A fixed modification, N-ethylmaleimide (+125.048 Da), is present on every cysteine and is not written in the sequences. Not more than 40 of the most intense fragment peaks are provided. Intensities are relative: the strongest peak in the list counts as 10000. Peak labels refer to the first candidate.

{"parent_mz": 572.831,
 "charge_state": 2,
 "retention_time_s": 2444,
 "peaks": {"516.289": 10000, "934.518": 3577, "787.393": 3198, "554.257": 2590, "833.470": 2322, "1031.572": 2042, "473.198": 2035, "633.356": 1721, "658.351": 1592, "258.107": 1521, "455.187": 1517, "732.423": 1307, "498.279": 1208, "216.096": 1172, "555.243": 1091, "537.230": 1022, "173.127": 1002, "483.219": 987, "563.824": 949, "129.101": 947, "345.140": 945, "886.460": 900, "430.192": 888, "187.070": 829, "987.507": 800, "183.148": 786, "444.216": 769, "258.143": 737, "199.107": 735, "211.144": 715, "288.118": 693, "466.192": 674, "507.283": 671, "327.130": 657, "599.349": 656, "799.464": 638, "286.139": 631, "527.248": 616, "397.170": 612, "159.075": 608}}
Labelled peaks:
y1-H2O	129.101
int GT	159.075
a2	183.148
int PT	199.107
b2	211.144
y10-H2O 2+	507.283
y10 2+	516.289
prec-H2O 2+	563.824
y6	633.356
y7	732.423
y8	833.470
y9	934.518
y10	1031.572
Top hit: IPTTVLQGTSK - 0.99
Modifications: none
Molecular formula: C50H89N13O17
Calculated mass: 1143.6499 Da
Measured neutral mass: 1143.647 Da

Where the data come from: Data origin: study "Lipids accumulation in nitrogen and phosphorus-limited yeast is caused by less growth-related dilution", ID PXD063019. Organisms in this study: Yarrowia lipolytica and Rhodotorula toruloides. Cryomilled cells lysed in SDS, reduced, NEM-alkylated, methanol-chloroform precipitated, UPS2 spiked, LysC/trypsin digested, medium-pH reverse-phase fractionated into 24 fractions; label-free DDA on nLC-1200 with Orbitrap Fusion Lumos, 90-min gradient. Experimental condition: strain: IFO0880; material: cells; method: label-free data-dependent acquisition, Orbitrap Fusion Lumos. Proteins were cut into peptides with trypsin. The spectra were recorded with HCD fragmentation.